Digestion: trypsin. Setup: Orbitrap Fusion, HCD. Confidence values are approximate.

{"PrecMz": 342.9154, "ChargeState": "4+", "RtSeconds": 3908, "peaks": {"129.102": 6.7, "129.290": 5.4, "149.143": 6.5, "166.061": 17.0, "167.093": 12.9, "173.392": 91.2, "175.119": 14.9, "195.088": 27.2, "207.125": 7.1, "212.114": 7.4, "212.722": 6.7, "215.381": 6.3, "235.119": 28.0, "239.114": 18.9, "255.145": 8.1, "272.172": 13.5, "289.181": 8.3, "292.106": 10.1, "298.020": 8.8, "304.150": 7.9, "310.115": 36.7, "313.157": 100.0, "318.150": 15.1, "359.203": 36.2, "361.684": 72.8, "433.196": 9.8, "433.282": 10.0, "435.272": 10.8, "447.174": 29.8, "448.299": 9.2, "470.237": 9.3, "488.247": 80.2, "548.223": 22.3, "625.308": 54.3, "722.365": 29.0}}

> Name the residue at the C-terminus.
Arginine, written R.

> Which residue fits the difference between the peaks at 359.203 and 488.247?
A difference of 129.044 is observed; it matches glutamate (E), residue mass 129.043.

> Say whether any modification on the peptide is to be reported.
Nope.

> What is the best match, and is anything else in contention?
{"VTHGHDPHESPR": 0.99}

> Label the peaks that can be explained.
167.093 → int(HG-CO)
175.119 → y1
195.088 → int(HG)
207.125 → int(PH-CO)
235.119 → int(PH)
239.114 → int(TH)
255.145 → y2-NH3
272.172 → y2
304.150 → y5-H2O++
310.115 → int(GHD)
313.157 → y5++
318.150 → y11++++
359.203 → y3
361.684 → y6++
433.196 → int(THGH)
447.174 → int(HGHD)
470.237 → y4-H2O
488.247 → y4
625.308 → y5
722.365 → y6